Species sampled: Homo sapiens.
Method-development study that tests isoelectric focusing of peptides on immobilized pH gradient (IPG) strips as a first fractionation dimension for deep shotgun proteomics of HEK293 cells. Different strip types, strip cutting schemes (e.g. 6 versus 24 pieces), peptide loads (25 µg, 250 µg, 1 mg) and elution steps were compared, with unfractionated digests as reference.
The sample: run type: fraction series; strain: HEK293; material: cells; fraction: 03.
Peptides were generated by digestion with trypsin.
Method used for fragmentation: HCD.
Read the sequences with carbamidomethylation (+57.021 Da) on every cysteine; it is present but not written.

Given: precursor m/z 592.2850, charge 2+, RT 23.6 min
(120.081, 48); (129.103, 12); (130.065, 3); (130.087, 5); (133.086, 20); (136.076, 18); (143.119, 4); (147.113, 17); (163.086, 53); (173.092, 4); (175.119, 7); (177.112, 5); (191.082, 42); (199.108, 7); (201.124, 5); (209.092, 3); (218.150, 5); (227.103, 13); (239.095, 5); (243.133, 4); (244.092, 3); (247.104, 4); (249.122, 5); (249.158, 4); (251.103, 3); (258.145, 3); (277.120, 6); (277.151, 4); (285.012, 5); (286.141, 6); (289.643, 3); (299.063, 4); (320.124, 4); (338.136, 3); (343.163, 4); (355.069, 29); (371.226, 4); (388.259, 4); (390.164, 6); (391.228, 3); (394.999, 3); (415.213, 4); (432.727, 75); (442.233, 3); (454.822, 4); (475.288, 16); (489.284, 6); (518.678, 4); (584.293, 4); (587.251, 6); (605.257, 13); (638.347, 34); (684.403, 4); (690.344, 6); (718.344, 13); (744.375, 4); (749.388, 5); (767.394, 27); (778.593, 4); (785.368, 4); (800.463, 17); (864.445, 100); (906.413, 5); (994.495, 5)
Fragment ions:
- 147.113: y1
- 388.259: y3
- 475.288: y4
- 638.347: y5
- 767.394: y6
- 864.445: y7
- 432.727: y7^2
- 191.082: b1
- 320.124: b2
- 129.103: y1-18
- 130.087: y1-17
- 371.226: y3-17
- 749.388: y6-18
- 163.086: a1
- 199.108: internal-EP-28
- 209.092: internal-EP-18
- 227.103: internal-EP
- 251.103: internal-YS
- 390.164: internal-PEY
- 605.257: internal-PEYSQ
- 718.344: internal-PEYSQI
- 120.081: immonium F
- 136.076: immonium Y
Putative IDs:
1. [Carbamyl]-FEPEYSQIK	0.99
Modified residues: carbamylation on the N-terminus
Theoretical neutral mass: 1182.5557 Da
Precursor mass error: -0.2 ppm
Explained intensity: 69%
Cleavages seen: 7 of 8
From protein: La-related protein 1 (LARP1, Q6PKG0)
Precursor neutral mass: 1182.555 Da